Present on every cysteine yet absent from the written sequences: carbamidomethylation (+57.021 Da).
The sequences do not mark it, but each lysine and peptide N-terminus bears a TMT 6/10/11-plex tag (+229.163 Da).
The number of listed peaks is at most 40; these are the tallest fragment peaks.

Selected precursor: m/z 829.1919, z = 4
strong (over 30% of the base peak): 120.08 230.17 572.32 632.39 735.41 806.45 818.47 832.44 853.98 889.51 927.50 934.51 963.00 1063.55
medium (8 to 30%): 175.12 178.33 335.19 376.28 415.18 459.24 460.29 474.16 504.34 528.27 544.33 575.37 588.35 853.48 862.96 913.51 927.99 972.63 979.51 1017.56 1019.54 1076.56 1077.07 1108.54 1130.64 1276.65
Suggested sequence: N[Deamidated]NIPYFETSAKEAINVEQAFQTIAR
How sure: tentative, 55%
Could also be: NN[Deamidated]IPYFETSAKEAINVEQAFQTIAR - tentative, 45%
From protein: Ras-related protein Rab-7a (RAB7A, P51149); Residues: 147-171; Organism: Homo sapiens; Precursor neutral mass: 3312.738 Da
Fragment matches for the first candidate: 175.12 y1+, 460.29 y4+, 588.35 y5+, 735.41 y6+, 806.45 y7+, 934.51 y8+, 1063.55 y9+, 1276.65 y11+, 459.24 b2+, 572.32 b3+, 832.44 b5+, 979.51 b6+, 1108.54 b7+, 862.96 b11++, 927.50 b12++, 963.00 b13++, 1019.54 b14++, 1076.56 b15++, 544.33 a3+, 120.08 immonium F, 230.17 cleaved tag, 1077.07 b15++ 13C

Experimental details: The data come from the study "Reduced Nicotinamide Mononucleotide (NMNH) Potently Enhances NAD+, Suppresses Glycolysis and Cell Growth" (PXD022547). Species of origin: Homo sapiens. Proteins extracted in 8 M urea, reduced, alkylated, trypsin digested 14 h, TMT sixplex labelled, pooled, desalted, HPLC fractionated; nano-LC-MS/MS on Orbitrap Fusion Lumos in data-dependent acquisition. Recorded for this sample: material: cultured cells. Proteins were subjected to digestion with trypsin. Instrument: Orbitrap Fusion Lumos; fragmentation: HCD.